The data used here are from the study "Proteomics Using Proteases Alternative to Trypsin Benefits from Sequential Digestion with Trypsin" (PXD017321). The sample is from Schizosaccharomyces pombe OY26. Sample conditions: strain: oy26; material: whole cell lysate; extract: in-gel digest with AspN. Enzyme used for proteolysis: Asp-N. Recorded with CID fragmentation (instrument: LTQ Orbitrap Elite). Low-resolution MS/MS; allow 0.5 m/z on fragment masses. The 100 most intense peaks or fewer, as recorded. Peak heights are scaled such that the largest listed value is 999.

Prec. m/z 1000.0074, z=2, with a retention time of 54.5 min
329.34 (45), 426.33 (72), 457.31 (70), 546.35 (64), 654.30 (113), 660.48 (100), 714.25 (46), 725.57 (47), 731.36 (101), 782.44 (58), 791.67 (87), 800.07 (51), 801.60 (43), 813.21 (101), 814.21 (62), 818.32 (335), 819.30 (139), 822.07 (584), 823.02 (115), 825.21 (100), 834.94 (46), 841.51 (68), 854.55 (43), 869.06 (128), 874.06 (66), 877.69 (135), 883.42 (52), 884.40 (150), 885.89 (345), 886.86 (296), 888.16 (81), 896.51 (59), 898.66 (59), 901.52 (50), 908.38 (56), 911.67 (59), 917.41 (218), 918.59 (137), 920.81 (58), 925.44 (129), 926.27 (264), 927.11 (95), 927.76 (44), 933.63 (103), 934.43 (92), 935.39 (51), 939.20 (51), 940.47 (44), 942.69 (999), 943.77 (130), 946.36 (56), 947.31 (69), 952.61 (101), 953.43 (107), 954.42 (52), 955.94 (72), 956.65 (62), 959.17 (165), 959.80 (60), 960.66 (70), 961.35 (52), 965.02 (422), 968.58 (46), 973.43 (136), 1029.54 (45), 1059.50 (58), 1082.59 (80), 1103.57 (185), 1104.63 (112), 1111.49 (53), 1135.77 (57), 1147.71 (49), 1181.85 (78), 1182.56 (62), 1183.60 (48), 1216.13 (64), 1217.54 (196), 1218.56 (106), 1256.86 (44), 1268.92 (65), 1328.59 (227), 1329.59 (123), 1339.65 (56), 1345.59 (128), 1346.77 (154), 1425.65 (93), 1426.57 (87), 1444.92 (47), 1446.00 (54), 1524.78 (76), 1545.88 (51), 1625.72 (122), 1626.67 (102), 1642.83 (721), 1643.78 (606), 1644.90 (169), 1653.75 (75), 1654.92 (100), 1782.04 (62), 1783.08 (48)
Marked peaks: y_5 546.35, y_6 +N 660.48, y_7 +A 731.36, y_8 +S 818.32, y_9 +V 917.41, y_11 +GE 1103.57, y_12 +N 1217.54, y_13 +Q 1345.59, y_16 +PTV 1642.83, y_16(2+) 822.07, y_17(2+) +K 885.89, y_18(2+) +I 942.69, b_6 654.30, b_7 +Q 782.44, b_8 +N 896.51, b_9 +G 953.43, b_10 +E 1082.59, b_13 +VSA 1339.65, b_15 +NA 1524.78, b_16 +E 1653.75, y_4-H2O 457.31, y_10-NH3 1029.54, y_13-NH3 1328.59, y_16-NH3 1625.72, y_18-H2O(2+) 933.63, a_4 426.33, a_9 925.44, y_8 isotope 819.30, y_9 isotope 918.59, b_9 isotope 954.42, y_11 isotope 1104.63, y_12 isotope 1218.56, y_13-NH3 isotope 1329.59, y_16-NH3 isotope 1626.67, y_16 isotope 1643.78
Candidate peptides:
  DIKPTVQNGEVSANAEQKA (prob. 99%)
Elemental formula: C83H139N25O32
Theoretical neutral mass: 1998.0018 Da
Precursor error: -0.8 ppm
Intensity explained: 55%
From protein: 26S proteasome regulatory subunit rpn8 (rpn8, O74440)
Protein positions: 306-324
Organism: Schizosaccharomyces pombe
Neutral mass: 1998.000 Da
Residues the ladder does not order: P4-V6, Q17-A19